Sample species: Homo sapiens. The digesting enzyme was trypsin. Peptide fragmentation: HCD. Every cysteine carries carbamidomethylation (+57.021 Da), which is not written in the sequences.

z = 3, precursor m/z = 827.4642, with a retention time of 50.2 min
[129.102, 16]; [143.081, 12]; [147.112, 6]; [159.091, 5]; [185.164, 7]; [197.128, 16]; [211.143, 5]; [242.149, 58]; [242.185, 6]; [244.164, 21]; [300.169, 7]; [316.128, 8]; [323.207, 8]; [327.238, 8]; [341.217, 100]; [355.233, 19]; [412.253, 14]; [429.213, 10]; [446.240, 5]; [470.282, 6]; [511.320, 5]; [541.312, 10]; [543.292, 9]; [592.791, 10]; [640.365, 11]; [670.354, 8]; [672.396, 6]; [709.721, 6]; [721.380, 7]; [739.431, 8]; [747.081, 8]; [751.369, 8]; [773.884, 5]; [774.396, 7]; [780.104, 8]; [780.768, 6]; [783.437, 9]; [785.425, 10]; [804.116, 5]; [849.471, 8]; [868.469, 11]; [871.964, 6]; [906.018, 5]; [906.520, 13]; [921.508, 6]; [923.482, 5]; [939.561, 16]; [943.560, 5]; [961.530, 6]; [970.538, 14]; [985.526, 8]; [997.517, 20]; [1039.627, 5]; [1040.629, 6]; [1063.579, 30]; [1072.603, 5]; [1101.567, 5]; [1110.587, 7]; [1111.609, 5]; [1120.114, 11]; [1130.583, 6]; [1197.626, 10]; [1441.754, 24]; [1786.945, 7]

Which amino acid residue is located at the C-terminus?
K = lysine.

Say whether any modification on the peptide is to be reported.
No, there is none to report.

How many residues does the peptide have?
22 residues long.

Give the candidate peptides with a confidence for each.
{"AAVLWELKKPFSIEEVEVAPPK": 0.99}

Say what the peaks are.
- y(1)-18, 129.102
- b(2), 143.081
- y(1), 147.112
- imm. W, 159.091
- b(3), 242.149
- LK internal, 242.185
- y(2), 244.164
- LW internal, 300.169
- WE internal, 316.128
- y(3)-18, 323.207
- a(4), 327.238
- y(3), 341.217
- b(4), 355.233
- y(4), 412.253
- LWE internal, 429.213
- y(5), 511.320
- b(5), 541.312
- y(6), 640.365
- b(6), 670.354
- y(13)^2, 721.380
- y(7), 739.431
- y(19)^3, 747.081
- y(20)^3, 780.104
- b(7), 783.437
- y(14)^2, 785.425
- y(15)^2, 849.471
- y(8), 868.469
- y(16)^2, 906.018
- y(17)-18^2, 961.530
- y(17)^2, 970.538
- b(17)^2, 985.526
- y(9), 997.517
- b(9), 1039.627
- y(18)^2, 1063.579
- y(19)-17^2, 1111.609
- y(19)^2, 1120.114
- y(11), 1197.626
- y(13), 1441.754